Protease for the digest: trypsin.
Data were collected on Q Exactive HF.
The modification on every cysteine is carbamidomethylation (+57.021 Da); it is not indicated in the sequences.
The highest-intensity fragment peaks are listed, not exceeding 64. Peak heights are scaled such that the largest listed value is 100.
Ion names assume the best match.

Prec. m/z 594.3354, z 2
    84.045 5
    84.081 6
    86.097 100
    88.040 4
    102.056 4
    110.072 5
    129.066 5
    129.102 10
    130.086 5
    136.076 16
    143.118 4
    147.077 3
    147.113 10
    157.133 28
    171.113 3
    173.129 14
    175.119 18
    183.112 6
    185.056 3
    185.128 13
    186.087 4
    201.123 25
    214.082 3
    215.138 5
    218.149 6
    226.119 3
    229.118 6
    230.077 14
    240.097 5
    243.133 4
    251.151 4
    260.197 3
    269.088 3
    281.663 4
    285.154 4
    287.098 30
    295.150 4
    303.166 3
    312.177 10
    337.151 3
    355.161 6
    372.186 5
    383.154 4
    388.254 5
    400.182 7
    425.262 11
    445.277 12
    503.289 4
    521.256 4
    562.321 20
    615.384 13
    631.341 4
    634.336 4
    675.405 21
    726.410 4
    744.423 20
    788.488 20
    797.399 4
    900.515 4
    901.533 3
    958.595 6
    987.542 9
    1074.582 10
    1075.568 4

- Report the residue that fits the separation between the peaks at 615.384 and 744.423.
  The peaks are 129.039 apart, matching glutamate (E) with residue mass 129.043.

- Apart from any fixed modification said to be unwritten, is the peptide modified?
  Negative.

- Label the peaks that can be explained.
  - 84.045: imm E-H2O
- 84.081: imm K-NH3
- 86.097: imm L/I
- 102.056: imm E
- 129.102: y1-H2O
- 130.086: y1-NH3
- 147.113: y1
- 173.129: a2
- 183.112: b2-H2O
- 201.123: b2
- 260.197: y2
- 388.254: y3
- 445.277: y4
- 615.384: y6
- 726.410: y7-H2O
- 744.423: y7
- 900.515: y9
- 987.542: y10
- 1074.582: y11

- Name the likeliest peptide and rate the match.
  ISSGVEGIGQIK (99%)
Probably mixed in: DNGLLLHIHR [z=2] - y1 175.119, b2 230.077, b3 287.098, y2 312.177, b4 400.182, y3 425.262, y4 562.321, y5 675.405, y6 788.488, y8 958.595